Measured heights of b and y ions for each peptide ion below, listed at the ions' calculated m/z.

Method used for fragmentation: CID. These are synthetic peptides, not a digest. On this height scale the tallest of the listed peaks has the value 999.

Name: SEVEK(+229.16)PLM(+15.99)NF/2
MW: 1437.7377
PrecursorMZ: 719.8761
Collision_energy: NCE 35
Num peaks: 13
280.129 20 y2
427.165 40 y3
445.193 20 b4
497.783 280 y6++
562.305 50 y7++
580.315 150 b8++
611.839 90 y8++
637.301 999 y5
802.451 589 b5
994.559 90 y6
1012.588 60 b7
1123.602 20 y7
1159.623 70 b8

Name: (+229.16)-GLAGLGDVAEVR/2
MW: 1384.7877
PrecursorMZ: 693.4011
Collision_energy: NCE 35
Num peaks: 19
274.187 340 y2
287.192 70 b1
400.276 100 b2
471.313 110 b3
474.267 30 y4
528.334 100 b4
573.336 879 y5
641.418 120 b5
698.440 20 b6
745.384 110 y7
813.467 999 b7
858.468 40 y8
912.535 110 b8
915.489 170 y9
983.572 90 b9
986.527 170 y10
1099.611 40 y11
1112.615 599 b10
1211.683 90 b11

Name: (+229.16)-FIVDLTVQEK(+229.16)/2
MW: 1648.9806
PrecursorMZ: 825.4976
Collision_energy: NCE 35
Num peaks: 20
376.276 260 y1
377.239 260 b1
490.323 310 b2
505.318 150 y2
531.306 20 y7++
580.840 20 y8++
589.391 200 b3
633.377 220 y3
704.418 999 b4
732.445 300 y4
817.502 120 b5
833.493 170 y5
918.550 280 b6
946.577 719 y6
1017.618 60 b7
1061.604 370 y7
1145.677 70 b8
1160.672 320 y8
1273.756 180 y9
1274.719 200 b9

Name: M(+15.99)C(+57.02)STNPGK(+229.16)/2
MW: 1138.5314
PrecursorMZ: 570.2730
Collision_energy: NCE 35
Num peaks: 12
308.073 110 b2
376.276 80 y1
395.105 60 b3
433.297 50 y2
496.153 70 b4
530.350 999 y3
610.196 589 b5
644.393 190 y4
707.249 10 b6
745.441 110 y5
764.270 20 b7
832.473 110 y6

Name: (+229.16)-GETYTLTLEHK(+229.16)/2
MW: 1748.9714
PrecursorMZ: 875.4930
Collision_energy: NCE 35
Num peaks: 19
376.276 533 y1
416.234 200 b2
513.335 866 y2
517.282 200 b3
642.377 333 y3
680.345 400 b4
732.401 67 y10++
755.461 400 y4
781.393 333 b5
856.509 533 y5
894.477 333 b6
969.593 333 y6
995.525 333 b7
1070.641 333 y7
1108.609 200 b8
1233.704 999 y8
1237.651 932 b9
1334.752 266 y9
1374.710 200 b10

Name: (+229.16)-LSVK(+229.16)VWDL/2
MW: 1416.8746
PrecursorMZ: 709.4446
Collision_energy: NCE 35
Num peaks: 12
343.254 50 b1
430.286 40 b2
443.810 140 b4++
493.344 220 b5++
529.355 30 b3
586.384 130 b6++
643.897 999 b7++
886.613 20 b4
889.534 50 y5
985.681 20 b5
988.603 30 y6
1075.635 110 y7